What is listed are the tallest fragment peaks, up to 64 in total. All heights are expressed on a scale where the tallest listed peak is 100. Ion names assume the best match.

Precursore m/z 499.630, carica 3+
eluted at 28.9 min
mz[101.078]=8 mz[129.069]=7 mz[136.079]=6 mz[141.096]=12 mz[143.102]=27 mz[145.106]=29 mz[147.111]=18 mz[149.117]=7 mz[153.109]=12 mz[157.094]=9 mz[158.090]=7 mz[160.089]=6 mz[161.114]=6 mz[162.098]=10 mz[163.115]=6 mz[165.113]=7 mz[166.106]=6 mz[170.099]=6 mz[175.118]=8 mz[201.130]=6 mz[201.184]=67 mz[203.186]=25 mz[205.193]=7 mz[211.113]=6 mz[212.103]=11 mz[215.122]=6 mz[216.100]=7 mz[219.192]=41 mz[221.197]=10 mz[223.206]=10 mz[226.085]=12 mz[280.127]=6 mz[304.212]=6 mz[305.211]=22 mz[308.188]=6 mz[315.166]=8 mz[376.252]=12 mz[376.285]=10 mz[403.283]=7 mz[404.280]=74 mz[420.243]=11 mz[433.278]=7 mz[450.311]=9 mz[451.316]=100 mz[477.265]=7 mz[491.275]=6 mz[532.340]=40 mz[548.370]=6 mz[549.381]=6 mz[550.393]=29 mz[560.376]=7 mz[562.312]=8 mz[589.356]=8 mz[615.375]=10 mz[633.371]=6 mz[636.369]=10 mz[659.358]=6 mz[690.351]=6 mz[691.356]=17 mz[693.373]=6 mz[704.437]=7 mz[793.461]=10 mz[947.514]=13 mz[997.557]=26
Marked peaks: cleaved tag = 305.211; a(1) = 376.285; b(1) = 404.280; y(1) = 451.316; b(2) = 532.340; y(2) = 550.393; b(3)-H2O = 615.375; b(4) = 704.437; y(4) = 793.461; b(6) = 947.514
Leading candidate: [iTRAQ8plex]-VQTANEVK[iTRAQ8plex]
Estimated confidence: 90%
Calculated mass: 1495.8820 Da | Share of listed intensity explained: 34% | Bonds covered: 5 of 7 | Neutral mass: 1495.868 Da

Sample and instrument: Derived from Homo sapiens. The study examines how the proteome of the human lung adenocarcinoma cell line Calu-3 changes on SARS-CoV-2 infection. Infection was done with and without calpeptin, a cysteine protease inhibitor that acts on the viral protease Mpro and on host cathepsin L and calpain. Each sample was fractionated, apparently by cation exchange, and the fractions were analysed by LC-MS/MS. Conditions of this sample: strain: Calu-3; material: cells. Cleaved with trypsin. Which instrument? TripleTOF 5600.